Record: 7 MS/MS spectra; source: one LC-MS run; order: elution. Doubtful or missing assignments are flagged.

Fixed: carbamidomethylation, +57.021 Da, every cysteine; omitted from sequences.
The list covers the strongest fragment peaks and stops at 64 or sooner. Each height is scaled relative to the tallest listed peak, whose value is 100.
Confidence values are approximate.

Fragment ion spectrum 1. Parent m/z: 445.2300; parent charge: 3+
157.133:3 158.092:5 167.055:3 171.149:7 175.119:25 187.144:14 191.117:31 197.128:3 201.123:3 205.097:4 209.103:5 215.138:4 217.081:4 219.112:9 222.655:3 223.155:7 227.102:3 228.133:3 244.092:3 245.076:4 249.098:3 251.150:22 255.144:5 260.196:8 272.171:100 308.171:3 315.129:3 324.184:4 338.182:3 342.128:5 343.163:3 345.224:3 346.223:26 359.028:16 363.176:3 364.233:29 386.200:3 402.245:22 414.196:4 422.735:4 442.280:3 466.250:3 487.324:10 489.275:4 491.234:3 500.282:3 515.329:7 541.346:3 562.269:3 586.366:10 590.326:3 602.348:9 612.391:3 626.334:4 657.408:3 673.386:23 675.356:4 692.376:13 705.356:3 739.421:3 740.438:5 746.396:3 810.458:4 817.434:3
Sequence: HLIPEDEIDPR
Confidence in the match: confident, 99%
Protein's organism: Ruegeria pomeroyi
Labelled peaks: 158.092 = y_1-NH3; 175.119 = y_1; 217.081 = int. ED-CO; 223.155 = a_2; 227.102 = int. PE; 245.076 = int. ED; 251.150 = b_2; 255.144 = y_2-NH3; 272.171 = y_2; 342.128 = int. PED; 346.223 = b_3-H2O; 364.233 = b_3; 500.282 = y_4; 590.326 = b_5; 705.356 = b_6
Likely co-fragmented peptide: APGHAQLAALGVAR/3 at m/z 444.59, with 345.224 = y_3; 363.176 = b_4; 402.245 = y_4; 515.329 = y_5; 562.269 = b_6; 586.366 = y_6; 675.356 = b_7; 746.396 = b_8; 817.434 = b_9

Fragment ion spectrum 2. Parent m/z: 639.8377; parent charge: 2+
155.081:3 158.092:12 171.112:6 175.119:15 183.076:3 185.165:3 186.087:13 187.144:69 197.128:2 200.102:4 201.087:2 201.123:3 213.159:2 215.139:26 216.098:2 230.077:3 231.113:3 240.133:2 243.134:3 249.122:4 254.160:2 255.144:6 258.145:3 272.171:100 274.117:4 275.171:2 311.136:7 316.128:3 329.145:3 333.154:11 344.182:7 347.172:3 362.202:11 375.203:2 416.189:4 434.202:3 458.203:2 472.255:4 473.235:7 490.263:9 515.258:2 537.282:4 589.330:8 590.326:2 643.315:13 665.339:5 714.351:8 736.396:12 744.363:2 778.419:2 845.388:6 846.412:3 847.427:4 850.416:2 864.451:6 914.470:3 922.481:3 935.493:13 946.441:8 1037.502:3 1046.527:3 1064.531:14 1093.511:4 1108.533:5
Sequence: TLEAQFVQSQK
Confidence in the match: confident, 99%
Protein's organism: Ruegeria pomeroyi
Labelled peaks: 187.144 = a_2; 197.128 = b_2-H2O; 215.139 = b_2; 258.145 = y_2-NH3; 275.171 = y_2; 311.136 = int. EAQ-H2O; 329.145 = int. EAQ; 344.182 = b_3; 347.172 = int. AQF; 362.202 = y_3; 375.203 = int. QFV; 472.255 = y_4-H2O; 473.235 = y_4-NH3; 490.263 = y_4; 589.330 = y_5; 736.396 = y_6; 847.427 = y_7-NH3; 864.451 = y_7; 935.493 = y_8; 1046.527 = y_9-H2O; 1064.531 = y_9
Likely co-fragmented peptide: NAFTMAGAAGDPR/2 at m/z 639.80, with 175.119 = y_1; 186.087 = b_2; 272.171 = y_2; 333.154 = b_3; 434.202 = b_4; 515.258 = y_5; 643.315 = y_7; 714.351 = y_8; 845.388 = y_9; 946.441 = y_10; 1093.511 = y_11

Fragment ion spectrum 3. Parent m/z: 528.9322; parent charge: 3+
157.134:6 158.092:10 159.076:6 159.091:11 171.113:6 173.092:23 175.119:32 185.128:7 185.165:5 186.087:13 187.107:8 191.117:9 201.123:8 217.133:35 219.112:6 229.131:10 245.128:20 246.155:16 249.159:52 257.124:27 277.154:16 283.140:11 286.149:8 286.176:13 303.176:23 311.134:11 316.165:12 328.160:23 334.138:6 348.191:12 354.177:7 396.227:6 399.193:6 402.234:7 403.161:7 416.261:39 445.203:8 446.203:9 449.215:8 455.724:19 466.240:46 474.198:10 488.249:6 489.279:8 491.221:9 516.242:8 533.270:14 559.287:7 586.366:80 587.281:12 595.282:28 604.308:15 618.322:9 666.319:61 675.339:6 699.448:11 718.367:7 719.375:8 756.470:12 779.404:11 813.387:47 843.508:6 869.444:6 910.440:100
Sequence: YIAANAAPFAEYGAR
Confidence in the match: confident, 99%
Protein's organism: Ruegeria pomeroyi
Labelled peaks: 157.134 = int. IA-CO; 158.092 = y_1-NH3; 175.119 = y_1; 185.128 = int. IA; 186.087 = int. AN; 191.117 = int. FA-CO; 217.133 = int. PF-CO; 219.112 = int. FA; 229.131 = y_2-NH3; 245.128 = int. PF; 246.155 = y_2; 249.159 = a_2; 257.124 = int. AAN; 277.154 = b_2; 286.149 = y_3-NH3; 303.176 = y_3; 316.165 = int. APF; 328.160 = int. AANA; 348.191 = b_3; 354.177 = int. NAAP; 449.215 = y_4-NH3; 455.724 = y_8++; 466.240 = y_4; 516.242 = b_5-NH3; 533.270 = b_5; 587.281 = b_6-NH3; 595.282 = y_5; 604.308 = b_6; 666.319 = y_6; 675.339 = b_7; 813.387 = y_7; 910.440 = y_8

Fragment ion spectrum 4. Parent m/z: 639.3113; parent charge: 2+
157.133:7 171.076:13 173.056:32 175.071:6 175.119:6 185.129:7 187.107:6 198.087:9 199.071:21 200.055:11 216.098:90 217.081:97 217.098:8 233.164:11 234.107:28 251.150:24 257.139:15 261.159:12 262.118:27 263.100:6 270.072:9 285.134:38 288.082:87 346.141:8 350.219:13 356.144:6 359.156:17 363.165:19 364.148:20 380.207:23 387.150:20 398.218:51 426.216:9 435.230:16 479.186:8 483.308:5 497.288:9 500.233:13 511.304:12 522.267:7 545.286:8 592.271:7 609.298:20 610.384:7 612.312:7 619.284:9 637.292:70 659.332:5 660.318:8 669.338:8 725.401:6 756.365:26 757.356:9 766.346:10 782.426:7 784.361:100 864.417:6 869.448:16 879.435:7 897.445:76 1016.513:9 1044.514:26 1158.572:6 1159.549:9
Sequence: DGDVLHFLFNT
Confidence in the match: confident, 99%
Protein's organism: Ruegeria pomeroyi
Labelled peaks: 173.056 = b_2; 216.098 = y_2-H2O; 217.081 = y_2-NH3; 233.164 = int. FL-CO; 234.107 = y_2; 251.150 = int. LH; 257.139 = int. HF-CO; 261.159 = int. FL; 262.118 = int. FN; 270.072 = b_3-H2O; 285.134 = int. HF; 288.082 = b_3; 350.219 = int. VLH; 359.156 = a_4; 363.165 = y_3-H2O; 364.148 = y_3-NH3; 387.150 = b_4; 398.218 = int. LHF; 497.288 = int. VLHF; 500.233 = b_5; 511.304 = int. LHFL; 522.267 = int. FLFN; 545.286 = int. HFLF; 609.298 = a_6; 619.284 = b_6-H2O; 637.292 = b_6; 756.365 = a_7; 766.346 = b_7-H2O; 784.361 = b_7; 869.448 = a_8; 879.435 = b_8-H2O; 897.445 = b_8; 1016.513 = a_9; 1044.514 = b_9

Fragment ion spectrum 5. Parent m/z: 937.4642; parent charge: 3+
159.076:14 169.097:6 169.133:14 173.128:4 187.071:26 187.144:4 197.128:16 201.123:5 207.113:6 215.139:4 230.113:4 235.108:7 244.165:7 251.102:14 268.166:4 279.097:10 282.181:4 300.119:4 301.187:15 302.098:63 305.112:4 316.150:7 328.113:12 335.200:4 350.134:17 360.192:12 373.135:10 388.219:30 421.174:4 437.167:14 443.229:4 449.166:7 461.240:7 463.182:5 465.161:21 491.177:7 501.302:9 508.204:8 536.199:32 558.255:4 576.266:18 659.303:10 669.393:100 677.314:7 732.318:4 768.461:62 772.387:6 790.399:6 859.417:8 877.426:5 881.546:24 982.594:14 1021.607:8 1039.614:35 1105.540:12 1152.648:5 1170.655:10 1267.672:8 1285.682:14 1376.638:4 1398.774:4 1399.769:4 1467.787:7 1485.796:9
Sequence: DADYAPVYTDTLSLDMGTIVPAISGPK
Confidence in the match: confident, 99%
Protein's organism: Ruegeria pomeroyi
Labelled peaks: 159.076 = a_2; 169.097 = int. AP; 169.133 = int. PV-CO; 173.128 = int. LS-CO; 187.071 = b_2; 187.144 = int. TL-CO; 197.128 = int. PV; 201.123 = int. LS; 207.113 = int. YA-CO; 215.139 = int. TL; 235.108 = int. YA; 244.165 = y_2; 251.102 = int. DY-CO; 268.166 = int. APV; 279.097 = int. DY; 282.181 = int. PAI; 301.187 = y_3; 302.098 = b_3; 316.150 = int. SLD; 335.200 = y_7++; 350.134 = int. ADY; 360.192 = int. PVY; 388.219 = y_4; 421.174 = int. ADYA; 437.167 = a_4; 461.240 = int. PVYT; 465.161 = b_4; 501.302 = y_5; 508.204 = a_5; 536.199 = b_5; 576.266 = int. PVYTD; 669.393 = y_7; 677.314 = int. PVYTDT; 732.318 = b_7; 768.461 = y_8; 881.546 = y_9; 982.594 = y_10; 1021.607 = y_11-H2O; 1039.614 = y_11; 1152.648 = y_12-H2O; 1170.655 = y_12; 1267.672 = y_13-H2O; 1285.682 = y_13; 1398.774 = y_14; 1399.769 = y_14 M+1; 1467.787 = y_15-H2O; 1485.796 = y_15

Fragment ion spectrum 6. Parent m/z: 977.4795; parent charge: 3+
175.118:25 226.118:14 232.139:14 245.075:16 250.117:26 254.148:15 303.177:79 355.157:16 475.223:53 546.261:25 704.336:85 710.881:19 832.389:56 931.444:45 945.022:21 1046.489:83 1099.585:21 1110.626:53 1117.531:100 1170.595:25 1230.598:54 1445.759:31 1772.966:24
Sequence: GIYPQENVVVAEAGCILADVQSAAGDAGR
Confidence in the match: fairly confident, 90%
Protein's organism: Ruegeria pomeroyi
Labelled peaks: 175.118 = y_1; 226.118 = int. PQ; 232.139 = y_2; 303.177 = y_3; 355.157 = int. PQE; 475.223 = y_5; 546.261 = y_6; 704.336 = y_8; 832.389 = y_9; 931.444 = y_10; 1046.489 = y_11; 1099.585 = b_10; 1117.531 = y_12; 1170.595 = b_11; 1230.598 = y_13

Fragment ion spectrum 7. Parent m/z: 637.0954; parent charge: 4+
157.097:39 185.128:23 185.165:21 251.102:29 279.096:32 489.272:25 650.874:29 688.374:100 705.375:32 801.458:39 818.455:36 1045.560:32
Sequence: GVGSEADFKLIEALADKLGAAVGASR
Confidence in the match: tentative, 60%
Labelled peaks: 157.097 = b_2; 185.128 = int. AL; 489.272 = y_5; 688.374 = y_8; 801.458 = y_9

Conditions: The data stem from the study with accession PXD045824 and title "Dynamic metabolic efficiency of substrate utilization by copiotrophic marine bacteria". Species listed for the study: Alteromonas macleodii and Ruegeria pomeroyi DSS-3. Experimental condition: strain: DSS-3; material: cells; medium: acetate. Peptides were produced with trypsin as the protease. The instrument used was Orbitrap Fusion.